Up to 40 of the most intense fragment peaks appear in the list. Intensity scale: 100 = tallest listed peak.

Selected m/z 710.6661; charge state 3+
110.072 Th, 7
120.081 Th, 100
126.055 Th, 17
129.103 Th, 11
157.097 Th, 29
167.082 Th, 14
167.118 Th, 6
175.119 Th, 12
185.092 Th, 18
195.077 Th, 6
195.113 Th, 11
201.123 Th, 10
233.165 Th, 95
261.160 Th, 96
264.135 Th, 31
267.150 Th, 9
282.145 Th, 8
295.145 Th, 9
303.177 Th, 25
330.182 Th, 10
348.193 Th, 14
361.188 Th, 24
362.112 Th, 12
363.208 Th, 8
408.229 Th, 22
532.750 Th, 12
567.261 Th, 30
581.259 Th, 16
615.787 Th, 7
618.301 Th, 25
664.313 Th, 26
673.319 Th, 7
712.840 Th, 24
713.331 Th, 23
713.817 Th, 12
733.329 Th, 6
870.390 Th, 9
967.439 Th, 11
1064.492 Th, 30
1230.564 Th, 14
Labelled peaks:
mz,ion
175.119,y1
303.177,y2
618.301,y4
733.329,y5
870.390,y6
967.439,y7
1064.492,y8
532.750,y8²⁺
261.160,b2
408.229,b3
567.261,y9-H3PO4²⁺
1230.564,y10-H3PO4
615.787,y10-H3PO4²⁺
664.313,y11-H3PO4²⁺
712.840,y12-H3PO4²⁺
233.165,a2
157.097,internal SP-CO
167.082,internal SP-H2O
167.118,internal PP-CO
185.092,internal SP
195.113,internal PP
201.123,internal IS
264.135,internal SPP-H2O
267.150,internal FF-CO
282.145,internal SPP
295.145,internal FF
330.182,internal FIS-H2O
348.193,internal FIS
362.112,internal PPS(ph)
110.072,immonium H
120.081,immonium F
Best candidate: LFFISPPPS(ph)PPHDWEQR
Probability: 99%
Mods: phosphorylation on S9; Formula: C98H137N24O28P; Error: -0.3 ppm; Matched intensity: 85%; Bond coverage: 9 of 16; From protein: Calcineurin binding protein (NCU01504, Q1K5K7); Protein's organism: Neurospora crassa; Observed mass: 2128.976 Da; Residues the ladder does not order: L1-F2, I4-S9, W14-E15

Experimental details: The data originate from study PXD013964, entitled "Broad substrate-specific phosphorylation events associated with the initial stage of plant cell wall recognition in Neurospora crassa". The sample originates from Neurospora crassa. Sample details: strain: FGSC 2489; genotype: wild type; medium: Vogel's salts, pre-grown on 2% sucrose; treatment: D-xylose; dose: 2 mM; time: 2 minute; extract: IMAC phosphopeptide enrichment. Proteolytic enzyme: trypsin. Recorded on Q Exactive.